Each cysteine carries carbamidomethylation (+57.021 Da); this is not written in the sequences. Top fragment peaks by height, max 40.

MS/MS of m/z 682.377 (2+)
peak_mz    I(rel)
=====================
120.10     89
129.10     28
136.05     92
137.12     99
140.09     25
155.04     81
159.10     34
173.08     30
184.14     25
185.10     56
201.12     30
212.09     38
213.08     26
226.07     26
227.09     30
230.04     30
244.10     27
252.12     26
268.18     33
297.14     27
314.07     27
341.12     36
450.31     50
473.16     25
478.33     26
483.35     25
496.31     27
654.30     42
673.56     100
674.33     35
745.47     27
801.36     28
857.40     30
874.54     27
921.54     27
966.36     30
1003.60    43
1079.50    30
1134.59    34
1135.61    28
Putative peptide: QTMEELK[+8.0142]DLLK[+8.0142] (very high)
Molecular formula: C46[13C]12H102N10[15N]4O20S; Monoisotopic mass: 1362.7400 Da; Protein's organism: Homo sapiens; Order not fixed by the main ion series: Q1-T2, L6-K7, D8-L9
Fragment ions: y1-H2O+ = 137.12; y1+ = 155.04; b2-H2O+ = 212.09; b2+ = 230.04; y2+ = 268.18; b4-NH3+ = 473.16; y4-H2O+ = 478.33; y4+ = 496.31; precursor-H2O++ = 673.56; y6+ = 745.47; y7-NH3+ = 857.40; y7+ = 874.54; b8-NH3+ = 966.36; y8+ = 1003.60; b9-NH3+ = 1079.50; y9+ = 1134.59; y9+ 13C = 1135.61

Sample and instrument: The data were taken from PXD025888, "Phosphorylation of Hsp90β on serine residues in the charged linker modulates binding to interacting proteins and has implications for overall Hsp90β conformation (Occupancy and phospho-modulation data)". Source organism: Homo sapiens. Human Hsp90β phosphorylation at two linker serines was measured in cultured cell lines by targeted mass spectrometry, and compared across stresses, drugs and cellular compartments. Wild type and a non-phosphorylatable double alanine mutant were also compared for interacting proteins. These spectra were measured on Orbitrap Fusion. Fragment m/z values are accurate only to about 0.5.